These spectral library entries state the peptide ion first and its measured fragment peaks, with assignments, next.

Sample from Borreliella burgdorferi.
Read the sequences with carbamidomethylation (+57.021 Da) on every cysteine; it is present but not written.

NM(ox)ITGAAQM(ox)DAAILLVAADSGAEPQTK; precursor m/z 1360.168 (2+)
473.273: 100 y4
1075.509: 67 y11 isotope
1074.507: 65 y11
262.086: 56 b2
1400.746: 50 y14 isotope
1173.578: 47 y12
1287.664: 39 y13 isotope
817.406: 37 y8
1399.741: 31 y14
1286.660: 31 y13
1513.830: 29
1003.472: 26 y10
932.432: 21 y9
1584.870: 20
1770.930: 18 y18 isotope
375.170: 17 b3
439.102: 16
348.071: 16
136.062: 16
1655.905: 15
1507.664: 15
1512.827: 13 y15
584.305: 13 y5-H2O
1309.119: 12
604.276: 11 b6
675.314: 11 b7
178.213: 10
730.374: 10 y7
1917.974: 9
1320.605: 9 b13
1769.923: 9 y18
476.219: 8 b4
1583.866: 8 y16
1982.042: 8
1506.661: 8
833.350: 8
1296.604: 8
1190.489: 8 b12-NH3
181.061: 8
946.434: 8
1964.995: 8
1321.592: 7 b13 isotope
1935.998: 7
1300.106: 7
1328.653: 7
802.431: 7
602.318: 7 y5
327.166: 7 internal PQT
455.263: 7 y4-H2O
1108.488: 7
640.278: 6
438.236: 6
995.412: 6
1119.465: 6
462.168: 6 internal AQM(ox)D
1304.594: 6
587.249: 6 b6-NH3
1207.509: 6 b12
533.242: 6 b5
228.135: 6
658.289: 6 b7-NH3
803.377: 6 b8
616.273: 6
138.055: 6
How sure: very strong